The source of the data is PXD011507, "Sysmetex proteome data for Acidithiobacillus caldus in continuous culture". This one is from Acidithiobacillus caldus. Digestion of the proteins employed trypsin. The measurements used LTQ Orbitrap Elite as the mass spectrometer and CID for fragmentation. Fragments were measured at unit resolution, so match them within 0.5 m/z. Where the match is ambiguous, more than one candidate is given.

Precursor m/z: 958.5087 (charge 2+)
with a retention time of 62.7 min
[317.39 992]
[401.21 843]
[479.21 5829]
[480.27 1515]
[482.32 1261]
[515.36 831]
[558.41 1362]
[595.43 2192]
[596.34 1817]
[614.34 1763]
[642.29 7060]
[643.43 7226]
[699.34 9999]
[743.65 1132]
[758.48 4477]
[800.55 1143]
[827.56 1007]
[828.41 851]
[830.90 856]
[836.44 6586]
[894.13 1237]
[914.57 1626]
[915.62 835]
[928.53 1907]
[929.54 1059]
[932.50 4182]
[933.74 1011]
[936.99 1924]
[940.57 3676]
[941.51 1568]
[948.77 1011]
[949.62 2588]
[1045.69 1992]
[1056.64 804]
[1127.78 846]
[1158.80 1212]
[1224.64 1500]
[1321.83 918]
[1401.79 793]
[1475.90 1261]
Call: SAQAAAFAAAQGAGEVLNLR - 0.90
Monoisotopic mass: 1914.9912 Da | Cleavages seen: 8 of 19 | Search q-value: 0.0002 | Residues whose order the peaks leave open: S1-A9, L17-R20
Explained peaks: 949.62 = precursor-18^2+; 1045.69 = b12; 928.53 = y9; 614.34 = y5; 482.32 = b6-18; 800.55 = y7; 743.65 = y6; 929.54 = y9 isotope; 1127.78 = y11; 401.21 = a5; 515.36 = y4; 1056.64 = y10; 1401.79 = b16